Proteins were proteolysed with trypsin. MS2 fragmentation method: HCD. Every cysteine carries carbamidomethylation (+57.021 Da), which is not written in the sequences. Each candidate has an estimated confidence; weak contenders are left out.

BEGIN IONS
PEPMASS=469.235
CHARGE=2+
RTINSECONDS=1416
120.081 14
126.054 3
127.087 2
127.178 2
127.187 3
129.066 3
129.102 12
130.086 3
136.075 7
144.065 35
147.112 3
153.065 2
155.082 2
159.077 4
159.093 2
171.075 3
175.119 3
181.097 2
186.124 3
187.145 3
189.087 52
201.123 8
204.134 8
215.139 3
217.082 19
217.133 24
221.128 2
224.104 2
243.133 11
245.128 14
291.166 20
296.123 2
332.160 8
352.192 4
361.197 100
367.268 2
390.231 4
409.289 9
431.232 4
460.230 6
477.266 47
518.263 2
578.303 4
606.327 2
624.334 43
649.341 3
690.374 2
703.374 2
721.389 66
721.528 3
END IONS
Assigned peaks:
- F immonium, 120.081
- y1-H2O, 129.102
- y1-NH3, 130.086
- y1, 147.112
- y2-H2O, 186.124
- a2, 189.087
- y2, 204.134
- b2, 217.082
- int(PF-CO), 217.133
- int(PF), 245.128
- y3, 291.166
- b3-H2O, 296.123
- int(PFS), 332.160
- y7-H2O^2, 352.192
- y7^2, 361.197
- y4, 390.231
- int(PFSV), 431.232
- prec-H2O^2, 460.230
- y5, 477.266
- int(PFSVS), 518.263
- y6-H2O, 606.327
- y6, 624.334
- y7-H2O, 703.374
- y7, 721.389
Best hit: DTPFSVSGK
Est. probability: 99%
Formula: C41H64N10O15; Calculated monoisotopic mass: 936.4553 Da; Explained intensity: 79%; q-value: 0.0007; Neutral mass: 936.455 Da